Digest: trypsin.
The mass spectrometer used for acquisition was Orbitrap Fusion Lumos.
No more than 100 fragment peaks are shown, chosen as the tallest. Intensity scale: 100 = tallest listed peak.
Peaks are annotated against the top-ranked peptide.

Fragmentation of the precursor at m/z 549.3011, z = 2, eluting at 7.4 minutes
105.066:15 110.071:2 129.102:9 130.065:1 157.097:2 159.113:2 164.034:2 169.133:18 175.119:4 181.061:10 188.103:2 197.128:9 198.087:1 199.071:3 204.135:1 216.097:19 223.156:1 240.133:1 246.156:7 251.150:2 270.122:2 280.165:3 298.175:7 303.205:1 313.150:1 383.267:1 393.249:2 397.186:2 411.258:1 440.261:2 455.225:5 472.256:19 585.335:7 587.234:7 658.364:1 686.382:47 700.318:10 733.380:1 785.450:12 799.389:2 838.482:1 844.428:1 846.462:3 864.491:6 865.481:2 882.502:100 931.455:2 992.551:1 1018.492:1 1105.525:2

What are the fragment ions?
175.119 [y1], 246.156 [y2], 585.335 [y5], 686.382 [y6], 785.450 [y7], 882.502 [y8], 216.097 [b2], 313.150 [b3], 455.225 [y4-NH3], 864.491 [y8-H2O], 865.481 [y8-NH3], 992.551 [y9-H2O], 198.087 [b2-H2O], 199.071 [b2-NH3], 188.103 [a2], 169.133 [internal PV-CO], 197.128 [internal PV], 280.165 [internal PVT-H2O], 298.175 [internal PVT], 411.258 [internal PVTL]

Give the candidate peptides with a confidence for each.
SQPVTLPEAR
Estimated confidence: 99%

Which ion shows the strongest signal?
The ion y8 gives the peak at m/z 882.502; it corresponds to the last 8 residues (PVTLPEAR), charge 1+.

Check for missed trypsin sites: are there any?
Missed cleavages: none.